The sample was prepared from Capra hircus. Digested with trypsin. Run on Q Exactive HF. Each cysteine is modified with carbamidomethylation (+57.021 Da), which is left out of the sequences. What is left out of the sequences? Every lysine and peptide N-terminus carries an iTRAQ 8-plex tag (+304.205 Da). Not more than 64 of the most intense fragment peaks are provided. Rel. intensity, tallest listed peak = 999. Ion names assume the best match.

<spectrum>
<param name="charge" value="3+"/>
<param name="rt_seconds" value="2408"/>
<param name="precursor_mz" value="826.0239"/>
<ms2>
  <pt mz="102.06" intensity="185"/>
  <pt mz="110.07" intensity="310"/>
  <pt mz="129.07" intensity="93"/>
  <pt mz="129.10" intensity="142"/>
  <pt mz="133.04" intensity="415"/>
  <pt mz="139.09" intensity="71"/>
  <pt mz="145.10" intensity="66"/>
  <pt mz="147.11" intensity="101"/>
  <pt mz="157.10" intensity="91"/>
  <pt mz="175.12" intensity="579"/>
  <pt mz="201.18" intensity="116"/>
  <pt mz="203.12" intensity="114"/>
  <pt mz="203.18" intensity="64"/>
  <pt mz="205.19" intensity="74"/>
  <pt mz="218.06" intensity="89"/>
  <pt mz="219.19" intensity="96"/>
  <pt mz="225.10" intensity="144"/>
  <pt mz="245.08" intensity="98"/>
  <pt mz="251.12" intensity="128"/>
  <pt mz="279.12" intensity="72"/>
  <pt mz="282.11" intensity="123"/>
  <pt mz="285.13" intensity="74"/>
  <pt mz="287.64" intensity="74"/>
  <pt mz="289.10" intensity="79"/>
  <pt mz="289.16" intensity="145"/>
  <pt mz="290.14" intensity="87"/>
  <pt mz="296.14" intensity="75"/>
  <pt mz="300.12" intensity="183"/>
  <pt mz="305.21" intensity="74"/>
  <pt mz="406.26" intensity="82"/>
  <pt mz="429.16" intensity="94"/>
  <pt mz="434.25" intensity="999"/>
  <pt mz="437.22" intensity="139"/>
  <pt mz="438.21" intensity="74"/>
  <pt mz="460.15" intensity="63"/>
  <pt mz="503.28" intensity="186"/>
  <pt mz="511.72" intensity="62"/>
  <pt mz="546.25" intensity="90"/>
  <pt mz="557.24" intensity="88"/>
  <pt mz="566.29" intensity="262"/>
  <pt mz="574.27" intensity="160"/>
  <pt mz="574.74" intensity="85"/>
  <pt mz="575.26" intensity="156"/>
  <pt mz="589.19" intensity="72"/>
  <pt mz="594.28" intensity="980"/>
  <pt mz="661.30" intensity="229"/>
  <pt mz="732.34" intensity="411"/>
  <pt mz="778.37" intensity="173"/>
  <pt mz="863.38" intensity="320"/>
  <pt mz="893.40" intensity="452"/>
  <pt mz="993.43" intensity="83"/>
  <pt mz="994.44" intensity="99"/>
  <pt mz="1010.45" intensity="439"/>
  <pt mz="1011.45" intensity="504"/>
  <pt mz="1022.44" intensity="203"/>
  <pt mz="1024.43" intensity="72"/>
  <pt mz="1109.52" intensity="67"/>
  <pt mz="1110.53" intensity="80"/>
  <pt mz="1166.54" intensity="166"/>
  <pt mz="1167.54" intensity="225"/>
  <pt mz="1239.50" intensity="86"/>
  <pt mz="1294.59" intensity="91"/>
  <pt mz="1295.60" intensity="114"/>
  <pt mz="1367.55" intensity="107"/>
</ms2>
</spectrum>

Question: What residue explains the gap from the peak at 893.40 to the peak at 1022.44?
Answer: A gap of 129.04 fits glutamate (E), residue mass 129.04.

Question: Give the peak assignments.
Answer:
| m/z | ion |
|---|---|
| 102.06 | E immonium |
| 110.07 | H immonium |
| 129.07 | internal-GA |
| 129.10 | internal-GV-CO |
| 133.04 | C(cam) immonium |
| 157.10 | internal-GV |
| 175.12 | y(1) |
| 218.06 | internal-CG |
| 225.10 | internal-SH |
| 245.08 | internal-DE |
| 251.12 | internal-FM-CO |
| 279.12 | internal-FM |
| 282.11 | internal-PSD-H2O |
| 287.64 | y(4)++ |
| 290.14 | y(2) |
| 296.14 | internal-ASH |
| 300.12 | internal-PSD |
| 406.26 | a(1) |
| 429.16 | internal-PSDE |
| 434.25 | b(1) |
| 437.22 | y(3) |
| 460.15 | internal-CPSD |
| 557.24 | y(4)-NH3 |
| 566.29 | a(2) |
| 574.27 | y(4) |
| 575.26 | y(10)-NH3++ |
| 594.28 | b(2) |
| 661.30 | y(5) |
| 732.34 | y(6) |
| 778.37 | b(4) |
| 863.38 | y(7) |
| 893.40 | b(5) |
| 993.43 | y(8)-NH3 |
| 994.44 | a(6) |
| 1010.45 | y(8) |
| 1011.45 | y(8) iso1 |
| 1022.44 | b(6) |
| 1109.52 | y(9) |
| 1110.53 | y(9) iso1 |
| 1166.54 | y(10) |
| 1167.54 | y(10) iso1 |
| 1239.50 | b(8) |
| 1294.59 | y(12) |
| 1295.60 | y(12) iso1 |
| 1367.55 | b(10) |

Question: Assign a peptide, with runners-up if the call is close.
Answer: ECPSDECGAGVFMASHFDR
Est. probability: 99%

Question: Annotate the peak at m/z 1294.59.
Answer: m/z 1294.59 = y(12); the last 12 residues (GAGVFMASHFDR), charge 1+.

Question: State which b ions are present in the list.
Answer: b1, b2, b4, b5, b6, b8 and b10.